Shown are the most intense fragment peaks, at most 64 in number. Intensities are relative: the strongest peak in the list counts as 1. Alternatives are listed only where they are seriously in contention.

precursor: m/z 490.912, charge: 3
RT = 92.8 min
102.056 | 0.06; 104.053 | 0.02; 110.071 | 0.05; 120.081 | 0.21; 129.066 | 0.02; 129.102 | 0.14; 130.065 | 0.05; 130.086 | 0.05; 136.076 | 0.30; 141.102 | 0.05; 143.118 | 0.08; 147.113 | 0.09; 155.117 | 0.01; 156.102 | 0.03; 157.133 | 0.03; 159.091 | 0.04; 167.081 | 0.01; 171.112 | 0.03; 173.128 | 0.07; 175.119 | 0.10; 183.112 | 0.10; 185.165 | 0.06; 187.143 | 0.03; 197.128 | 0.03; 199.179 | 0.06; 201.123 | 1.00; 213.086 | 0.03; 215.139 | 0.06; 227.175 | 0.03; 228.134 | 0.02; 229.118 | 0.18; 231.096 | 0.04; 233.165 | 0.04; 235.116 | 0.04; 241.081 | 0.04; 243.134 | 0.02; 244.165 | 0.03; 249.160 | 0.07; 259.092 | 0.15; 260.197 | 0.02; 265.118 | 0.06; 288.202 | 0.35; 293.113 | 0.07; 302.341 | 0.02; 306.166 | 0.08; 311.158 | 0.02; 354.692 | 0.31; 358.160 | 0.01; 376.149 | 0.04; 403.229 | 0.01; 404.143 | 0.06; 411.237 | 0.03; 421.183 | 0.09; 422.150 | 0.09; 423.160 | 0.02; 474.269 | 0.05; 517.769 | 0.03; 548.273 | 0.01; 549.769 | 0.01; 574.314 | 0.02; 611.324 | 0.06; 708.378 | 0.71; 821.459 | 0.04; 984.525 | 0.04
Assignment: DLEEYIPHADLR, probability 0.99
Elemental formula: C65H99N17O22
Theoretical neutral mass: 1469.7151 Da
Intensity explained: 68%
Backbone bonds with an ion: 10 of 11
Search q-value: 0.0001
Fragment assignments:
102.056  immonium E
110.071  immonium H
136.076  immonium Y
175.119  y1
201.123  a2
215.139  internal LE-CO
229.118  b2
231.096  internal EE-CO
241.081  internal EE-H2O
243.134  internal LE
259.092  internal EE
265.118  internal EY-CO
288.202  y2
293.113  internal EY
306.166  y5++
354.692  y6++
358.160  b3
403.229  y3
411.237  y7++
421.183  internal PHAD
474.269  y4
611.324  y5
708.378  y6
821.459  y7
984.525  y8

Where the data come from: Peptides were generated by digestion with trypsin.